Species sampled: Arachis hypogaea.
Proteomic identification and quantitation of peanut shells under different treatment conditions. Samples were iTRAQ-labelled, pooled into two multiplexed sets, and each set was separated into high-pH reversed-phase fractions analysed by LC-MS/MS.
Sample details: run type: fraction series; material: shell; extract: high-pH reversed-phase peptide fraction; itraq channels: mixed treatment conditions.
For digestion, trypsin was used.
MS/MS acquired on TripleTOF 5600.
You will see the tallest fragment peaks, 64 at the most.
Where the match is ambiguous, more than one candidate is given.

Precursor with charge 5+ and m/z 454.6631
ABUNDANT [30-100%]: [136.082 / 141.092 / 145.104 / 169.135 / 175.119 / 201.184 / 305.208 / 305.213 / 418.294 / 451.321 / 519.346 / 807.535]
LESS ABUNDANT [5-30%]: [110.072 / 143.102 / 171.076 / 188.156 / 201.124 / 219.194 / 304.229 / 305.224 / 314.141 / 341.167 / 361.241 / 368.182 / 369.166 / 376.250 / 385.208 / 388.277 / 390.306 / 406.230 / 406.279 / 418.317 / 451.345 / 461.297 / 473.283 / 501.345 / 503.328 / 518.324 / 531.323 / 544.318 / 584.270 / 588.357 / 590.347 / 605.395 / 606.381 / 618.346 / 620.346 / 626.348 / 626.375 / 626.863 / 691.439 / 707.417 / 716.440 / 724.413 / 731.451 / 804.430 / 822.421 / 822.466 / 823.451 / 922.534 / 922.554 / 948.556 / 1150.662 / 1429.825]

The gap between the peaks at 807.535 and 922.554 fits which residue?
The peaks are 115.019 apart, matching aspartate (D) with residue mass 115.027.

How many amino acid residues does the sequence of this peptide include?
It has 15 residues.

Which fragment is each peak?
175.119	y1 +R
807.535	y4 +VTK[iTRAQ8plex]
922.554	y5 +D
518.324	y6^2 +I
1150.662	y7 +D
626.375	y8^2 +T
724.413	y10^2 +PV
418.294	b1 +[iTRAQ8plex]-I
519.346	b2 +T
606.381	b3 +S
707.417	b4 +T
822.466	b5 +D
691.439	y3-NH3
1429.825	y10-H2O
823.451	y12-H2O^2
501.345	b2-H2O
588.357	b3-H2O
804.430	b5-H2O
390.306	a1
305.213	cleaved tag

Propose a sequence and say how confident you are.
[iTRAQ8plex]-ITSTDPVTDIDVTK[iTRAQ8plex]R
Estimated confidence: 99%

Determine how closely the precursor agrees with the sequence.
Theory gives m/z 454.6630; the error is then +0.2 ppm.

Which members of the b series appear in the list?
b1, b2, b3, b4 and b5.